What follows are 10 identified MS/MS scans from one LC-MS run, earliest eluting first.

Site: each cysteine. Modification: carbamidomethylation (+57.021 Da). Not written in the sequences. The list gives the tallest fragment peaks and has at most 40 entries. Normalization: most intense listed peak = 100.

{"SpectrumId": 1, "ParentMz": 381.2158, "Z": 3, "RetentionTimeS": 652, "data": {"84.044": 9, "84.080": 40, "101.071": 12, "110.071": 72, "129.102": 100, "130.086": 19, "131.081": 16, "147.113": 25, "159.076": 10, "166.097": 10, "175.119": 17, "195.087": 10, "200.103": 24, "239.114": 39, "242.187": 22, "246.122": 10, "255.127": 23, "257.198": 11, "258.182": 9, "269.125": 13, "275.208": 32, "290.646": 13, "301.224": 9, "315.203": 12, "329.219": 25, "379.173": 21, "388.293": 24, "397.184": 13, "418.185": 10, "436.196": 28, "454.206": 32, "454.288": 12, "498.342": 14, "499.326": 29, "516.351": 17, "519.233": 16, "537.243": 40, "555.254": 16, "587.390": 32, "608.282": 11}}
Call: HTGTGTAQLKK 99%
Identified fragments:
mz,ion
84.044,Q-NH3 immonium
84.080,K-NH3 immonium
101.071,Q immonium
110.071,H immonium
129.102,y1-H2O
130.086,y1-NH3
131.081,int. TG-CO
147.113,y1
159.076,int. TG
200.103,int. AQ
239.114,b2
242.187,int. LK
257.198,y2-H2O
258.182,y2-NH3
269.125,b6-H2O++
275.208,y2
379.173,b4-H2O
388.293,y3
397.184,b4
436.196,b5-H2O
454.206,b5
498.342,y4-H2O
499.326,y4-NH3
516.351,y4
537.243,b6-H2O
555.254,b6
587.390,y5
608.282,b7-H2O

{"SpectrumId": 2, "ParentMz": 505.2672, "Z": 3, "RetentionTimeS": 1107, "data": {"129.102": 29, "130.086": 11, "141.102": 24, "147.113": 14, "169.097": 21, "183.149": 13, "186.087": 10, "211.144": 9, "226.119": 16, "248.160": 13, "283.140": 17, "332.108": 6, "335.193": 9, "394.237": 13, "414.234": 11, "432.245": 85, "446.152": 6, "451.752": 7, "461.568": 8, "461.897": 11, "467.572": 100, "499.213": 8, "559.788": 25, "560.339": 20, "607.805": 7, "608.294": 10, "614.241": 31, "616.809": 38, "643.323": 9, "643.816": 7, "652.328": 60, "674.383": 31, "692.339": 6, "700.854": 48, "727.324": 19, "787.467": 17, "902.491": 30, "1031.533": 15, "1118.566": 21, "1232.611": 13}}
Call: LPANSEDLNKPSTK 99%
Identified fragments:
mz,ion
129.102,y1-H2O
130.086,y1-NH3
141.102,int. PA-CO
147.113,y1
169.097,int. PA
183.149,a2
186.087,int. AN
211.144,b2
248.160,y2
283.140,int. PAN
332.108,int. SED
335.193,y3
394.237,y7++
414.234,y4-H2O
432.245,y4
446.152,int. NSED
451.752,y8++
467.572,y13+++
499.213,int. PANSE
559.788,y10++
560.339,y5
607.805,y11-H2O++
608.294,y11-NH3++
614.241,int. PANSED
616.809,y11++
643.323,y12-H2O++
643.816,y12-NH3++
652.328,y12++
674.383,y6
692.339,y13-NH3++
700.854,y13++
727.324,b7
787.467,y7
902.491,y8
1031.533,y9
1118.566,y10
1232.611,y11

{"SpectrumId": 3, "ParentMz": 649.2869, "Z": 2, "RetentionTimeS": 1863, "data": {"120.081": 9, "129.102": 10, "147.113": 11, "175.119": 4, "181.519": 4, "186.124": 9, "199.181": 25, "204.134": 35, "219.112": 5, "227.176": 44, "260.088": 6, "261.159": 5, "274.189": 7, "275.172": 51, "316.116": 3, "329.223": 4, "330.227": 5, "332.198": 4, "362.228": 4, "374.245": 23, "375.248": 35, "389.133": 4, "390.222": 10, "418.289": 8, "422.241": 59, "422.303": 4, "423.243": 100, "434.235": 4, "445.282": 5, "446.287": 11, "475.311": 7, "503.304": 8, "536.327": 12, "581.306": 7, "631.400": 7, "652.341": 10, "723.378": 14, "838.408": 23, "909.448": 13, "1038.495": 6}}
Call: SGDEADAAFSATR 99%
Identified fragments:
mz,ion
120.081,F immonium
175.119,y1
260.088,b3
389.133,b4
434.235,y4
581.306,y5
652.341,y6
723.378,y7
838.408,y8
909.448,y9
1038.495,y10

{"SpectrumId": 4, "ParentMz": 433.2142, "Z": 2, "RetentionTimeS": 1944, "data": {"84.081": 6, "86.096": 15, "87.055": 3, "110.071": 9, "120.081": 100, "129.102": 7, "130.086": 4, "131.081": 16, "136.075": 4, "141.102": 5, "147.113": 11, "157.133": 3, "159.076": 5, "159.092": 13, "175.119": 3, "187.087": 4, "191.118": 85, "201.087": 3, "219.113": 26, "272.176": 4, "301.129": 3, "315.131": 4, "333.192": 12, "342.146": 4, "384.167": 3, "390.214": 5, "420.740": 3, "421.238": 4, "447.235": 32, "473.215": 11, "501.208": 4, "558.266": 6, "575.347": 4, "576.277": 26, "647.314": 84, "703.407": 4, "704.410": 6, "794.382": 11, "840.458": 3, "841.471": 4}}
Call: AFAEGGWK 99%
Identified fragments:
mz,ion
84.081,K-NH3 immonium
120.081,F immonium
129.102,y1-H2O
130.086,y1-NH3
147.113,y1
159.092,W immonium
191.118,a2
201.087,int. AE
219.113,b2
301.129,int. GGW
315.131,int. AEGG
333.192,y2
390.214,y3
447.235,y4
558.266,y5-H2O
576.277,y5
647.314,y6
794.382,y7

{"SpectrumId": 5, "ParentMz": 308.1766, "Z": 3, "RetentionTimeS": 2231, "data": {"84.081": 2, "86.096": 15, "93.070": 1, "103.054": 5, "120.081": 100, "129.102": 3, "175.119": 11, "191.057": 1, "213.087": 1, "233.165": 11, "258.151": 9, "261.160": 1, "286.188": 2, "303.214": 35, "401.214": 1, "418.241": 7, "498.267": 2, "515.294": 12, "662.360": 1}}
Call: FLFPDKR 99%
Identified fragments:
mz,ion
84.081,K-NH3 immonium
86.096,L/I immonium
120.081,F immonium
175.119,y1
213.087,int. PD
233.165,a2
258.151,y4++
261.160,b2
286.188,y2-NH3
303.214,y2
401.214,y3-NH3
418.241,y3
498.267,y4-NH3
515.294,y4
662.360,y5

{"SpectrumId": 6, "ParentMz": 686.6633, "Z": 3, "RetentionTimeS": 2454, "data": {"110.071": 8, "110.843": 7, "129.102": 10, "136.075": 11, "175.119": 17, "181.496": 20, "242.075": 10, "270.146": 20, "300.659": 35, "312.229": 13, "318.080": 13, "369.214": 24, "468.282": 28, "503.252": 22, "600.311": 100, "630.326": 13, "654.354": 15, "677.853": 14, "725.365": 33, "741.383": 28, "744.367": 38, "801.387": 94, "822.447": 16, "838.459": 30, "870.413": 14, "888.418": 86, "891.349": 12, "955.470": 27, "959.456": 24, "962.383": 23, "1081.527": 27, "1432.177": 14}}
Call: TPAVVGESVDGSASGGSPGAAER 99%
Identified fragments:
mz,ion
175.119,y1
270.146,b3
300.659,y6++
369.214,b4
468.282,b5
600.311,y6
741.383,b8
744.367,y8
801.387,y9
870.413,y10-H2O
888.418,y10
955.470,b10
959.456,y11
1081.527,b12-H2O

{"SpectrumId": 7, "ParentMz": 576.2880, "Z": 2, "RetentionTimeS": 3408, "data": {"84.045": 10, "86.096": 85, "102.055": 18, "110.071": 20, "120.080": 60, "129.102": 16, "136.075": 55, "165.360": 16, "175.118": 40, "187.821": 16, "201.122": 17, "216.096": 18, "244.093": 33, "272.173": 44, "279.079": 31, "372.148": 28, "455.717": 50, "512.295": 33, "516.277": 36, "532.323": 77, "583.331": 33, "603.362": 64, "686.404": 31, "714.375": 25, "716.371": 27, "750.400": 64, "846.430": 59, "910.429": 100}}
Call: GAICM(ox)APLFR 99%
Identified fragments:
mz,ion
86.096,L/I immonium
120.080,F immonium
175.118,y1
455.717,y7++
532.323,y4
603.362,y5
750.400,y6
846.430,y7-CH4SO
910.429,y7

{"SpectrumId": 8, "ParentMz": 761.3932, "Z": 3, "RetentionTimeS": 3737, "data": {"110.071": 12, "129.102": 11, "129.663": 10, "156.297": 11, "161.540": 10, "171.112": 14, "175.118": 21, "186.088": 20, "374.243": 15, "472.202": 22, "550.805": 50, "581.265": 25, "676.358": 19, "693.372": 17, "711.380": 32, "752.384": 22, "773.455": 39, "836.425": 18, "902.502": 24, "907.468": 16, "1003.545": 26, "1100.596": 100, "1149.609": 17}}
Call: ANAGAGGVLPSSAEPTEGQLTVQK 90%
Identified fragments:
mz,ion
129.102,y1-H2O
186.088,b2
374.243,y3
472.202,int. PSSAE
550.805,y10++
581.265,b8-NH3
693.372,b9-H2O
711.380,b9
773.455,y7
902.502,y8
1003.545,y9
1100.596,y10

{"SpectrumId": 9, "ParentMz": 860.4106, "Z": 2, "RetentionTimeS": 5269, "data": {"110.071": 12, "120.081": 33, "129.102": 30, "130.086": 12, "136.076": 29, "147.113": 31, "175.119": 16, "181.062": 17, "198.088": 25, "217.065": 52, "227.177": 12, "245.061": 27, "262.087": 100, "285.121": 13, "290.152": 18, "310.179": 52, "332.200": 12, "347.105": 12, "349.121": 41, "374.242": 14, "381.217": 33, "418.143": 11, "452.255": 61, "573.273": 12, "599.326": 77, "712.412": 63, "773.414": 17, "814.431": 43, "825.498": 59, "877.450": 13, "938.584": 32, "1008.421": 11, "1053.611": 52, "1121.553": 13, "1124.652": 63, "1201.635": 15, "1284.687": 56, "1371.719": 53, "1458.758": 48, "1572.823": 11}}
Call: M(ox)NSSCADILLFAAYK 99%
Identified fragments:
mz,ion
120.081,F immonium
129.102,y1-H2O
130.086,y1-NH3
136.076,Y immonium
147.113,y1
198.088,b2-CH4SO
227.177,int. IL
245.061,b2-NH3
262.087,b2
285.121,b3-CH4SO
290.152,int. FAA
310.179,y2
332.200,int. LFA
347.105,int. CAD
349.121,b3
381.217,y3
418.143,b4-H2O
452.255,y4
599.326,y5
712.412,y6
825.498,y7
938.584,y8
1008.421,b9
1053.611,y9
1124.652,y10
1284.687,y11
1371.719,y12
1458.758,y13

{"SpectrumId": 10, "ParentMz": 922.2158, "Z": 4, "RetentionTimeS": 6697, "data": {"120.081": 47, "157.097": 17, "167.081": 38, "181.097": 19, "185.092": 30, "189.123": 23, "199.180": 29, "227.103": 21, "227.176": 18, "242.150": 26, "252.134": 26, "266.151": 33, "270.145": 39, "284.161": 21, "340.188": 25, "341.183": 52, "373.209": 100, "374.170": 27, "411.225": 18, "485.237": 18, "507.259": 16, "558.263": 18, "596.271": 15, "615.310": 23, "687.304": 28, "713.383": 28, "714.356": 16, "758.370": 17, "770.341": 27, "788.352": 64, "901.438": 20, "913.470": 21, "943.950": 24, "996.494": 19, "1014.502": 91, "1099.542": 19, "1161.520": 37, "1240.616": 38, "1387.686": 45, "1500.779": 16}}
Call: LLPLEAM(ox)ETPEFLQLQNEISSSLSTGQPTAAPSVA 90%
Identified fragments:
mz,ion
120.081,F immonium
189.123,y2
199.180,a2
227.176,b2
252.134,int. PTA-H2O
266.151,int. PSV-H2O
270.145,int. PTA
284.161,int. PSV
340.188,int. PLE
341.183,int. PTAA
373.209,y4
374.170,int. PEF
411.225,int. PLEA
485.237,int. LQNE
558.263,int. PLEAM(ox)
687.304,int. PLEAM(ox)E
713.383,y8
913.470,b8
1240.616,b11
1387.686,b12
1500.779,b13

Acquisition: Species sampled: Toxoplasma gondii ME49. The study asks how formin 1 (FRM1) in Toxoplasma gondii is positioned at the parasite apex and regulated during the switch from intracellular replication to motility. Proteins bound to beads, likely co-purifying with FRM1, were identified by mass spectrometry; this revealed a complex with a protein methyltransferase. Recorded for this sample: strain: ME49; extract: in-gel tryptic digest. Proteins were cut into peptides with trypsin. The instrument was Orbitrap Eclipse.